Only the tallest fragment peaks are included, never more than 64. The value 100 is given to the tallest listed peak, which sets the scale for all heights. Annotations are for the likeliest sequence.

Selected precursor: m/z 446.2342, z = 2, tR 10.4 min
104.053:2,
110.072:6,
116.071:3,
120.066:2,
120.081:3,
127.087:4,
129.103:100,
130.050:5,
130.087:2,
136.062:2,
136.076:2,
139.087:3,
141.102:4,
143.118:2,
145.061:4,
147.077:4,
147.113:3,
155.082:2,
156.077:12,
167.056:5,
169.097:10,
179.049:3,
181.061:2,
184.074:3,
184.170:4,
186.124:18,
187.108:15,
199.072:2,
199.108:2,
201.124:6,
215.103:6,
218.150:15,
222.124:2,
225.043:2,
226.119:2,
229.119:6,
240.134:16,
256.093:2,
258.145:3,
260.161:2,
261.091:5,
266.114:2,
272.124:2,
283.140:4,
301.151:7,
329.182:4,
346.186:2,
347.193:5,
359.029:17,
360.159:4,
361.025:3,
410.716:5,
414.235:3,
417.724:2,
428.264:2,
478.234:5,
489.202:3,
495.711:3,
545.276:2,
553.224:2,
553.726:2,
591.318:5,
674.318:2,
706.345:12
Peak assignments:
  186.124 b2+
  218.150 y2+
  706.345 y6+
  169.097 b2-NH3+
  301.151 b3+
  201.124 y2-NH3+
  478.234 y4+
  347.193 y3+
  591.318 y5+
  360.159 internal DLM
  329.182 y3-H2O+
  283.140 b3-H2O+
  489.202 internal DLME
  414.235 b4+
  674.318 b6+
  104.053 imm M
  417.724 y7++
  199.108 b4-NH3++
  545.276 b5+
Proposed sequence: GKDLMEKA (confidence 0.99)
Modifications: none; Mass error: +0.8 ppm; Intensity explained: 28%; Bond coverage: 6 of 7; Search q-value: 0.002; Protein's organism: Mus musculus; Order not fixed by the main ion series: K7-A8

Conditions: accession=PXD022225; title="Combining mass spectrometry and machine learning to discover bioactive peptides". This one is from Mus musculus. The experiment did not involve protease digestion of the sample. These are HCD spectra.